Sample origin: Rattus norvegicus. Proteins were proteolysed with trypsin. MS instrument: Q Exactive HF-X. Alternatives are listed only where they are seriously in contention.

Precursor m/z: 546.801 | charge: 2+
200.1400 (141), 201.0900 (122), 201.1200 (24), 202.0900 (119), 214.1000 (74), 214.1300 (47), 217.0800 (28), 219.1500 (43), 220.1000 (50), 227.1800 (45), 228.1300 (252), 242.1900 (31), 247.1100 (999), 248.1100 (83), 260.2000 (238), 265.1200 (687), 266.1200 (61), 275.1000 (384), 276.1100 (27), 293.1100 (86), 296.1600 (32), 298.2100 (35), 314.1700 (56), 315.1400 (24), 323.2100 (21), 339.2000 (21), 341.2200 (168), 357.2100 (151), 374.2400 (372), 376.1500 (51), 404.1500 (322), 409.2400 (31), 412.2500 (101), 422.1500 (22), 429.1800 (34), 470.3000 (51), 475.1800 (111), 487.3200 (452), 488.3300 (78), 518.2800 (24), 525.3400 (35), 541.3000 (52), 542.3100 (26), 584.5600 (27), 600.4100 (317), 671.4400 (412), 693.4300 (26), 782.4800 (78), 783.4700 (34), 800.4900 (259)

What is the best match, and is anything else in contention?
{"EYEALLNIK": "99%"}

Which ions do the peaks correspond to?
mz,ion
265.1200,a2
487.3200,y4
671.4400,y6
275.1000,b2-H2O
374.2400,y3
404.1500,b3-H2O
600.4100,y5
800.4900,y7
260.2000,y2
341.2200,internal-LLN
357.2100,y3-NH3
475.1800,b4-H2O
293.1100,b2
782.4800,y7-H2O
314.1700,internal-EAL
470.3000,y4-NH3
298.2100,internal-ALL
783.4700,y7-NH3
296.1600,internal-EAL-H2O
422.1500,b3